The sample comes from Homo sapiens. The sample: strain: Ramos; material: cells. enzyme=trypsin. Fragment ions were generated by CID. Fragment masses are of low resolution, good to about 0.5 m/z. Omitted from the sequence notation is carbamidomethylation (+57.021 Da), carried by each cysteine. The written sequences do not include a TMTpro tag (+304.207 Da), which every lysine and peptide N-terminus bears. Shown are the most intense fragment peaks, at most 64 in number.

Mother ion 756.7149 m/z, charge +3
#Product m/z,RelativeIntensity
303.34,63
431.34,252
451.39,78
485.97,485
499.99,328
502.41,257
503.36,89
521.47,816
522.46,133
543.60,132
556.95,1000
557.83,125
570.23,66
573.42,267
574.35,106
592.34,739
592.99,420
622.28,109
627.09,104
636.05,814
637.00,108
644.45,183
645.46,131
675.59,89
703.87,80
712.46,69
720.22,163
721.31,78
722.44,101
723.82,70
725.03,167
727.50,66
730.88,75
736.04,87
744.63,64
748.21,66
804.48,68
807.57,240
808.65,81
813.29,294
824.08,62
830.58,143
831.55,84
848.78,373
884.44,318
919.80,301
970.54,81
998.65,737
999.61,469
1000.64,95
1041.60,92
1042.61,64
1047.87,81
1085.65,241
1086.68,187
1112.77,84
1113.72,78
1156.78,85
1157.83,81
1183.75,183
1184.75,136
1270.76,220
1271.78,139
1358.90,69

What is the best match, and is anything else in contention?
DMGAQYAAASPAWAAAQQR
Confidence: almost certain

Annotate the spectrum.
[(303.34, "y2"), (431.34, "y3"), (502.41, "y4"), (573.42, "y5"), (644.45, "y6"), (830.58, "y7"), (451.39, "y8 2+"), (998.65, "y9"), (499.99, "y9 2+"), (1085.65, "y10"), (543.60, "y10 2+"), (1156.78, "y11"), (807.57, "b5"), (970.54, "b6"), (485.97, "b6 2+"), (1041.60, "b7"), (521.47, "b7 2+"), (1112.77, "b8"), (556.95, "b8 2+"), (1183.75, "b9"), (592.34, "b9 2+"), (1270.76, "b10"), (636.05, "b10 2+"), (720.22, "b12 2+"), (813.29, "b13 2+"), (848.78, "b14 2+"), (919.80, "b16 2+"), (1047.87, "b18 2+"), (722.44, "y14-H2O 2+"), (627.09, "b10-H2O 2+"), (675.59, "b11-H2O 2+"), (503.36, "y4 13C"), (574.35, "y5 13C"), (808.65, "b5 13C"), (831.55, "y7 13C"), (999.61, "y9 13C"), (1042.61, "b7 13C"), (1086.68, "y10 13C"), (1184.75, "b9 13C"), (1271.78, "b10 13C")]

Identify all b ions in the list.
b5, b6, b7, b8, b9, b10, b12, b13, b14, b16 and b18.

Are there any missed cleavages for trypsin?
No site was missed.

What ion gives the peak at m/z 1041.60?
Ion: b7. m/z: 1041.60. Corresponds to the first 7 residues (DMGAQYA), charge 1+.